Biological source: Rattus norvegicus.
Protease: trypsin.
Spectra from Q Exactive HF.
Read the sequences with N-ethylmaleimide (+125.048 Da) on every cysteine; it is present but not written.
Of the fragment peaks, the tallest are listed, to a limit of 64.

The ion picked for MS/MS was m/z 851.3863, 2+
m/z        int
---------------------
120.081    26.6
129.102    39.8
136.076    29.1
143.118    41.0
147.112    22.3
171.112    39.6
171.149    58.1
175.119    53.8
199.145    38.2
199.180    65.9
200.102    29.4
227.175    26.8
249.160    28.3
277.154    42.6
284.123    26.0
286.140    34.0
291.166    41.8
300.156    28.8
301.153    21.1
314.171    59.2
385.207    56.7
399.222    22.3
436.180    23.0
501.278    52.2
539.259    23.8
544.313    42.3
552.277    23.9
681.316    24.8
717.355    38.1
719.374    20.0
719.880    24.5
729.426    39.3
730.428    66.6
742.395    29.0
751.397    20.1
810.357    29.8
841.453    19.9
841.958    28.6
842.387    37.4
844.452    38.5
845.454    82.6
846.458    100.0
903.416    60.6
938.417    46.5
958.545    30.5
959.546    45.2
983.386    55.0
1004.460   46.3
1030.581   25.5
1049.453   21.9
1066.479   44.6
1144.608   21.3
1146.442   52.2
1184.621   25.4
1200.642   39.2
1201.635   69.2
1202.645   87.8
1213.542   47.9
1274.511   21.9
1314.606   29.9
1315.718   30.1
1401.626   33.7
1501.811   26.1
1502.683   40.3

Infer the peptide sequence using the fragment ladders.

Neutral precursor mass: 1700.758 Da, from m/z 851.3863 at charge 2+.

y ions: C-terminus first, starting mass water plus a proton (19.018):
y1 175.119: +156.101 = R
y 552.277: +377.158 = a stretch that the mass alone does not identify
y 681.316: +129.039 = E
y 810.357: +129.041 = E
y 938.417: +128.060 = Q
y 1066.479: +128.062 = Q
y 1213.542: +147.063 = F
y 1314.606: +101.064 = T
y 1401.626: +87.020 = S
y 1502.683: +101.057 = T
Remaining mass between the last y ion and MH+: 199.08 = a gap that may be A + Q (this step gives no order)

b series, read from the N-terminus, starting from a proton (1.007):
b2 200.102: +199.095 = a gap that may be A + Q (this step gives no order)
b3 301.153: +101.051 = T

From these steps alone: [gap 199.095]TSTFQQEE[gap 377.158]R.

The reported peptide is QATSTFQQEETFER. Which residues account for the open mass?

199.095 Da is QA, whose residues add up to 199.096.
377.158 Da is TFE, whose residues add up to 377.159.
Its calculated mass is 1700.764 Da, and the precursor gives 1700.758.

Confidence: near certain
Peaks accounted for: 120.081 immonium F, 175.119 y1, 200.102 b2, 284.123 b3-NH3, 301.153 b3, 552.277 y4, 681.316 y5, 810.357 y6, 842.387 parent-H2O 2+, 938.417 y7, 1049.453 y8-NH3, 1066.479 y8, 1213.542 y9, 1314.606 y10, 1401.626 y11, 1502.683 y12